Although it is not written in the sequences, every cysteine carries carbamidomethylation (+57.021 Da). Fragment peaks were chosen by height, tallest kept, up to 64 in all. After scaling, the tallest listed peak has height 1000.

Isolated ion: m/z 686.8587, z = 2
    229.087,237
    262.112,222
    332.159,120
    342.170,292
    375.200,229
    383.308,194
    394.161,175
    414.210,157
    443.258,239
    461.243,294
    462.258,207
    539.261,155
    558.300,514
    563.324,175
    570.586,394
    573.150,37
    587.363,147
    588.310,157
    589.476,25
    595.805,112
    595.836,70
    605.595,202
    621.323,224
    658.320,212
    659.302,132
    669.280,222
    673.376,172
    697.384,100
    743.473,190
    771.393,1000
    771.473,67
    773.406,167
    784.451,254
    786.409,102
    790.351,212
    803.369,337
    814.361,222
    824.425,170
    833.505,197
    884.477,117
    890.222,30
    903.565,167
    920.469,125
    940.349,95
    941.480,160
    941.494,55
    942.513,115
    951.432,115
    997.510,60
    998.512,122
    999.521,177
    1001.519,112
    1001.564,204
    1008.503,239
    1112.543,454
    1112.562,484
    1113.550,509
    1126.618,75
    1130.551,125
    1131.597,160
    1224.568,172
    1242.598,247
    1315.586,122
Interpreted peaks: y5 658.32 | y6 771.39 | y7 884.48 | y8 941.49 | y9 998.51 | y10 1112.56 | b3 375.20 | y8-H2O^2 462.26 | y11-NH3 1242.60 | y11-H2O^2 621.32 | b4-H2O 414.21 | b7-H2O 697.38 | internal NGGI 342.17
Interpretation: IFNGGILSNYFK
Match probability: 99%
Other candidates: none close
Chemical formula: C66H97N15O17
Theoretical neutral mass: 1371.7187 Da
Precursor error: -11.5 ppm
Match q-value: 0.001
Observed mass: 1371.703 Da

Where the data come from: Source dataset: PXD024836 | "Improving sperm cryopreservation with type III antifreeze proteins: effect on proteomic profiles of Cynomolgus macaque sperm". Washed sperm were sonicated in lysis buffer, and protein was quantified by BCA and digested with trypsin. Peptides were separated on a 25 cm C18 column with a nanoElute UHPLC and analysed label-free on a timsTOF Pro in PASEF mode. Sample conditions: organism: Macaca fascicularis; material: sperm. Enzyme used for proteolysis: trypsin. Instrument of acquisition: timsTOF Pro.